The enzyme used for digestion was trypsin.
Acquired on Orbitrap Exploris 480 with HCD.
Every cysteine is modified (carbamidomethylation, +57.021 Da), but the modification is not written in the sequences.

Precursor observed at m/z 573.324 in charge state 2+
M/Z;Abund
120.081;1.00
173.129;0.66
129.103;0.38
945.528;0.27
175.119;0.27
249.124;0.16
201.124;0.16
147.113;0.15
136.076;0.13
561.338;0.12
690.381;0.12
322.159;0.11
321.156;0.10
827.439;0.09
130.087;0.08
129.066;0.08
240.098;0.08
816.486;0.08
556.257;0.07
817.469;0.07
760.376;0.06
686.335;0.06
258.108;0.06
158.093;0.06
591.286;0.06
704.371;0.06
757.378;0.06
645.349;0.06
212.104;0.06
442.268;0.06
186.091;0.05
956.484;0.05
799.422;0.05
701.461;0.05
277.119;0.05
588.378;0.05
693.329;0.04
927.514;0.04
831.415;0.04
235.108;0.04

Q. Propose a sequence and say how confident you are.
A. TVEDIKEAIK
Conf.: very high
Runners-up: nothing close

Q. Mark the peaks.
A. y(1)-H2O (129.10) | y(1)-NH3 (130.09) | y(1) (147.11) | a(2) (173.13) | b(2) (201.12) | y(4)-H2O (442.27) | y(5) (588.38) | y(6) (701.46) | y(7) (816.49) | y(8)-H2O (927.51) | y(8) (945.53)